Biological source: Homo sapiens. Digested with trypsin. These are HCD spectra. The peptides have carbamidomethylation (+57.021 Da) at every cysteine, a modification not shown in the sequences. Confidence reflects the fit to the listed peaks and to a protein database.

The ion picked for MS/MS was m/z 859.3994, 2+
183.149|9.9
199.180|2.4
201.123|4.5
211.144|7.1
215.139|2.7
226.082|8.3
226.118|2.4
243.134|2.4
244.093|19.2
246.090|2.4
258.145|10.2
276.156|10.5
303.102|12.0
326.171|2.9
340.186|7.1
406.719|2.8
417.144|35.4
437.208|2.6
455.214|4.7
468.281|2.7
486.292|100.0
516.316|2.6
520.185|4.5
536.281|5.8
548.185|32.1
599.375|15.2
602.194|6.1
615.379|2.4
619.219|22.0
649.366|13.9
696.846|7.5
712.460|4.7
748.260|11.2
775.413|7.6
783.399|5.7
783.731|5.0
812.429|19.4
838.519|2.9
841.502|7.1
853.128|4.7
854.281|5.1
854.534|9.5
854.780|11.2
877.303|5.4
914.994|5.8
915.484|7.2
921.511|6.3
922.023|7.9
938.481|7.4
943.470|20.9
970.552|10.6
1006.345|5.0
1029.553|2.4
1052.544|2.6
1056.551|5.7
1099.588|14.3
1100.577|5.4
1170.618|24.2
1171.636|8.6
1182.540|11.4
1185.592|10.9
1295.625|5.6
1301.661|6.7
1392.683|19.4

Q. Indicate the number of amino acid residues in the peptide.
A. Peptide length = 14 residues.

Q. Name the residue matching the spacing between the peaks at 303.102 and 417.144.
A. The match is asparagine (N): gap 114.042, residue mass 114.043.

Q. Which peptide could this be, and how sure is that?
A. [Acetyl]-MENMAEEELLPLEK
Estimated confidence: 99%

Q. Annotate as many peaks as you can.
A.
y_4	486.292
b_3	417.144
b_4	548.185
y_10	1170.618
b_5	619.219
internal EN	244.093
y_5	599.375
y_9	1099.588
b_2	303.102
b_6	748.260
y_8	970.552
y_2	276.156
y_2-H2O	258.145
internal LP-CO	183.149
internal EN-H2O	226.082
y_7	841.502
internal LP	211.144
internal PLE	340.186
y_11	1301.661
b_5-NH3	602.194
b_7	877.303
b_8	1006.345
y_6	712.460
internal EL-CO	215.139
y_4-H2O	468.281
internal NM	246.090
internal EL	243.134

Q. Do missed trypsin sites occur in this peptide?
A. No site was missed.

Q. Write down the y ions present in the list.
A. y2, y4, y5, y6, y7, y8, y9, y10 and y11.

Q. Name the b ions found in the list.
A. b2, b3, b4, b5, b6, b7 and b8.